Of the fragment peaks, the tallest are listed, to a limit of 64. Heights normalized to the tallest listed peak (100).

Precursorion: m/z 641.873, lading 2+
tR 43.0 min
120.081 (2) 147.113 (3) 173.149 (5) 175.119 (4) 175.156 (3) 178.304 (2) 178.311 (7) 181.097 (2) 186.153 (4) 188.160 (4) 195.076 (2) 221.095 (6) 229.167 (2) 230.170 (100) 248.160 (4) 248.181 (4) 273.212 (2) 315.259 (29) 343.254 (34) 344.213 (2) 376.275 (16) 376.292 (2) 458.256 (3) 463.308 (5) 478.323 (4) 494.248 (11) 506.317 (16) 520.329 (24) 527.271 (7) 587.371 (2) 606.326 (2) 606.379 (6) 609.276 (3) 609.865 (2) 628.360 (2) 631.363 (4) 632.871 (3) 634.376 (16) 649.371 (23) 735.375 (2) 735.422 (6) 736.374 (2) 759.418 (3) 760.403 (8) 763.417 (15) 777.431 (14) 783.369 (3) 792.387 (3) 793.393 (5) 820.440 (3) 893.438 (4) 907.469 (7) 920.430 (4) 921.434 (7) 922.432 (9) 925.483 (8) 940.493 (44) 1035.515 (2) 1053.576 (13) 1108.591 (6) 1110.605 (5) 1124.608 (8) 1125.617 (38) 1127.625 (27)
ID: [TMT6plex]-IYQEGSK[TMT6plex] (99%)
Modifications: a TMT 6/10/11-plex tag on the N-terminus and a TMT 6/10/11-plex tag on K7 | Elemental formula: C52[13C]8H97N11[15N]2O17 | Protein match: Trifunctional enzyme subunit alpha, mitochondrial (Hadha, Q8BMS1) | Location: 638-644 | Specificity: one end was not made by the enzyme | Stretches of unproven order: none
Fragment ions: whole tag at 230.170, a1 at 315.259, b1 at 343.254, y1 at 376.275, y2 at 463.308, a2 at 478.323, b2 at 506.317, y3 at 520.329, a3 at 606.379, y4-H2O at 631.363, precursor-H2O++ at 632.871, b3 at 634.376, y4 at 649.371, a4 at 735.422, y5-H2O at 759.418, y5-NH3 at 760.403, b4 at 763.417, y5 at 777.431, b5 at 820.440, b6 at 907.469, y6 at 940.493

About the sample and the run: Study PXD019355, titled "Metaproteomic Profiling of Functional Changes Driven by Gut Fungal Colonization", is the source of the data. Sample source (organism): Mus musculus. Sample details: material: jejunal tissue. Digestion of the proteins employed trypsin. Fragmentation was carried out by HCD, with Orbitrap Fusion Lumos as the instrument.